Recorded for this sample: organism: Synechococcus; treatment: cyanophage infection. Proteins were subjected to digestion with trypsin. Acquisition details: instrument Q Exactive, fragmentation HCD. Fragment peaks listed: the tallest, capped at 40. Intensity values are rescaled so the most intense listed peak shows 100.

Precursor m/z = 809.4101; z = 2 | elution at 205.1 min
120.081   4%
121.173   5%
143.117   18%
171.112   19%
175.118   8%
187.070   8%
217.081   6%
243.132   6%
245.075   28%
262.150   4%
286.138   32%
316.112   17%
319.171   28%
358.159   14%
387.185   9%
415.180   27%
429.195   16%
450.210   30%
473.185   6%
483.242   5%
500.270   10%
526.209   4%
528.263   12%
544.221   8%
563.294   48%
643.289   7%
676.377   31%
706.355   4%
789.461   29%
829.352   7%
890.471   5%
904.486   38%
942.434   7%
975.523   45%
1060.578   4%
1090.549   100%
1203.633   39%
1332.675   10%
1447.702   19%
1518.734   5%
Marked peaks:
175.118,y1 +R
262.150,y2 +S
319.171,y3 +G
450.210,y4 +M
890.471,y8
1090.549,y10 +EA
1203.633,y11 +L
1332.675,y12 +E
1447.702,y13 +D
1518.734,y14 +A
171.112,b2 +VA
286.138,b3 +D
415.180,b4 +E
528.263,b5 +L
143.117,a2
387.185,a4
500.270,a5
187.070,internal-AD
217.081,internal-DE-CO
243.132,internal-EL
245.075,internal-DE
316.112,internal-ADE
358.159,internal-DEL
429.195,internal-ADEL
Best match: VADELEADLIVMGSR
Posterior probability: 0.98
Modifications: none
Theoretical neutral mass: 1616.8080 Da
Precursor error: -1.4 ppm
Share of listed intensity explained: 65%
Backbone bonds with an ion: 10 of 14
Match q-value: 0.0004
Measured neutral mass: 1616.806 Da
Residues the ladder does not order: E6-A7, D8-V11